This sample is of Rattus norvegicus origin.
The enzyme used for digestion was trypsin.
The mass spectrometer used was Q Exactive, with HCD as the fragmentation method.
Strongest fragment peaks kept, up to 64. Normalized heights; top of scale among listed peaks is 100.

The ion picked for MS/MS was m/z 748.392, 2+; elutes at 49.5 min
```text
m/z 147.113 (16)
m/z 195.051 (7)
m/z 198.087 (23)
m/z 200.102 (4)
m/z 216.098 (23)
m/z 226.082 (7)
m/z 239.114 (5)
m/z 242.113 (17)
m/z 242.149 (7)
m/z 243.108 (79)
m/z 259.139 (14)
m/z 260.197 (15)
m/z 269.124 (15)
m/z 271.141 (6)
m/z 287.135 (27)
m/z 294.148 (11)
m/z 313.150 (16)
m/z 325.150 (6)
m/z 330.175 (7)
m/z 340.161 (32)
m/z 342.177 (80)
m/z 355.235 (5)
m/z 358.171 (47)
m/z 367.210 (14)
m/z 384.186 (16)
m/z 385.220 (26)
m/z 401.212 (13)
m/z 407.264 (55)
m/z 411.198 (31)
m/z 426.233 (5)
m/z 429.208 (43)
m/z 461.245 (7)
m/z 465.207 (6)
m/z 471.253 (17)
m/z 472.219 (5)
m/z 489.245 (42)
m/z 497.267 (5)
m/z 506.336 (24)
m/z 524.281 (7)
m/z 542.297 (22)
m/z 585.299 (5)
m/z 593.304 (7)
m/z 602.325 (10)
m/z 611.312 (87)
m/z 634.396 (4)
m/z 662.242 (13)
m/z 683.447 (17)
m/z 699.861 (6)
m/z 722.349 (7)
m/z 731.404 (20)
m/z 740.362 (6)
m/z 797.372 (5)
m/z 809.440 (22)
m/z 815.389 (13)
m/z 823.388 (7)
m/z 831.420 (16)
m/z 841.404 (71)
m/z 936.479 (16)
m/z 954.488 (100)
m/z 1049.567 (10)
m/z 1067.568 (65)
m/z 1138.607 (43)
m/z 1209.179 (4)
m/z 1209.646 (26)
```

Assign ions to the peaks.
[(147.113, "y1"), (385.220, "y3"), (611.312, "y5"), (740.362, "y6"), (841.404, "y7"), (954.488, "y8"), (1067.568, "y9"), (1138.607, "y10"), (1209.646, "y11"), (216.098, "b3"), (287.135, "b4"), (358.171, "b5"), (429.208, "b6"), (542.297, "b7"), (367.210, "y3-H2O"), (593.304, "y5-H2O"), (722.349, "y6-H2O"), (823.388, "y7-H2O"), (936.479, "y8-H2O"), (1049.567, "y9-H2O"), (198.087, "b3-H2O"), (269.124, "b4-H2O"), (340.161, "b5-H2O"), (411.198, "b6-H2O"), (524.281, "b7-H2O"), (259.139, "a4"), (330.175, "a5"), (401.212, "a6"), (200.102, "internal-GAA"), (239.114, "internal-HT"), (271.141, "internal-GAAA"), (465.207, "internal-PEHT")]

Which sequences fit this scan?
ASGAAAIITEPEHTK
Conf.: near certain

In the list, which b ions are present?
b3, b4, b5, b6 and b7.